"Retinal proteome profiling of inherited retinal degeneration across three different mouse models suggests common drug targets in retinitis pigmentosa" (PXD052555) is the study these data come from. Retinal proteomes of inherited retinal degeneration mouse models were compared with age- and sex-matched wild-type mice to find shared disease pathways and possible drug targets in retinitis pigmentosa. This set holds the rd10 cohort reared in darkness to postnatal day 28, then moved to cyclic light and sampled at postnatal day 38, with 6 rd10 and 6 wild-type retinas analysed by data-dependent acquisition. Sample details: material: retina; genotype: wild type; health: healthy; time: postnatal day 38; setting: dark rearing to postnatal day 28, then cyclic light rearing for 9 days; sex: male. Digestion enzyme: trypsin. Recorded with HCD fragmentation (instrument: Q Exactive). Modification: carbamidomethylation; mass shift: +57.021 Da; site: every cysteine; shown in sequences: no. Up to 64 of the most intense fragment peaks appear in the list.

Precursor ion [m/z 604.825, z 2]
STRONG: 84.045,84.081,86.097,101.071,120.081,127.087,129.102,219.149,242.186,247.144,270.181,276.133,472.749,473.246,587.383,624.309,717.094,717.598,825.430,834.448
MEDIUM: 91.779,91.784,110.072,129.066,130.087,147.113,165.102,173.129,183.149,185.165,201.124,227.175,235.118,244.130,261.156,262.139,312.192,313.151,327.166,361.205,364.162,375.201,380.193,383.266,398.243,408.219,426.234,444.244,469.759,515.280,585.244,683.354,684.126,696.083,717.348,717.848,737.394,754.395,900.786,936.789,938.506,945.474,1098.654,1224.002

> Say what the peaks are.
147.113: y1 | 261.156: y2 | 624.309: y5 | 737.394: y6 | 834.448: y7 | 247.144: b2 | 375.201: b3 | 129.102: y1-H2O | 130.087: y1-NH3 | 244.130: y2-NH3 | 945.474: y8-NH3 | 472.749: y8-H2O^2 | 473.246: y8-NH3^2 | 219.149: a2 | 364.162: internal PHE | 84.045: immonium E-H2O | 84.081: immonium K-NH3 | 86.097: immonium L/I | 101.071: immonium Q | 110.072: immonium H | 120.081: immonium F

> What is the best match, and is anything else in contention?
  VFQPLPHENK - 99%

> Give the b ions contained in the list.
b2 and b3.

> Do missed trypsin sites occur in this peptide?
Missed cleavages: none.

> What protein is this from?
Cystatin-B (Cstb, Q62426), residues 69 to 78.